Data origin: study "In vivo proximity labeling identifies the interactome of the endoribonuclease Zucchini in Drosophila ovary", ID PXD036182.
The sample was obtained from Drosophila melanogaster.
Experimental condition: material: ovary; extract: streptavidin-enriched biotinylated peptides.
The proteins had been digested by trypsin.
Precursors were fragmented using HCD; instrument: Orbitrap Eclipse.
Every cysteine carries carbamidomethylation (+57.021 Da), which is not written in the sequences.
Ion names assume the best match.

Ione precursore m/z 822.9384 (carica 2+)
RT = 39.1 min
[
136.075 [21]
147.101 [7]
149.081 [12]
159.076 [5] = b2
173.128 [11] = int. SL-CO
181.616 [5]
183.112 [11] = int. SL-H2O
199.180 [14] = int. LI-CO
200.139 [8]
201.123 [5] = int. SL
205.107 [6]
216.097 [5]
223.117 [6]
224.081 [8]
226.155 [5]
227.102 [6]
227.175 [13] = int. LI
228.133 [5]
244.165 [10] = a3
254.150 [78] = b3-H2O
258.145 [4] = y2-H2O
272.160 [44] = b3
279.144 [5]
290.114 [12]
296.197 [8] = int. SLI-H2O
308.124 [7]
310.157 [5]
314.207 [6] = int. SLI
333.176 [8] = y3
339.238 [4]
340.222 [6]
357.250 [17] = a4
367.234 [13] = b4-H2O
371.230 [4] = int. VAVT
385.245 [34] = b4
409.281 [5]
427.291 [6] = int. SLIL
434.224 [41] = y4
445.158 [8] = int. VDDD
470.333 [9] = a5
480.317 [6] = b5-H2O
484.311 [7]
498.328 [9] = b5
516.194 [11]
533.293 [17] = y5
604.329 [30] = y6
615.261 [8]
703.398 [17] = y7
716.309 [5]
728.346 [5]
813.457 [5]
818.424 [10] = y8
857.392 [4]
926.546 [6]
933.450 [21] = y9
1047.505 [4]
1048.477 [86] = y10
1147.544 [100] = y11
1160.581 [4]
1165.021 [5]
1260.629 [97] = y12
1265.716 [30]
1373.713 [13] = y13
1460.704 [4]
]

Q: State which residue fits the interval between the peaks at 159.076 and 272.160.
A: Gap of 113.084 observed, consistent with residue mass 113.084 for leucine or isoleucine (L/I).

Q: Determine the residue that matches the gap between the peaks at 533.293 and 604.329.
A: Observed 71.036, residue mass 71.037, matched to alanine (A).

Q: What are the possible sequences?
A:
- ASLILVDDDVAVTGEK | 0.99

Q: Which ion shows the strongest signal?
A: The peak at m/z 1147.544 is assigned to y11, which represents the last 11 residues (VDDDVAVTGEK), charge 1+.

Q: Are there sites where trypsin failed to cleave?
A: Zero missed sites.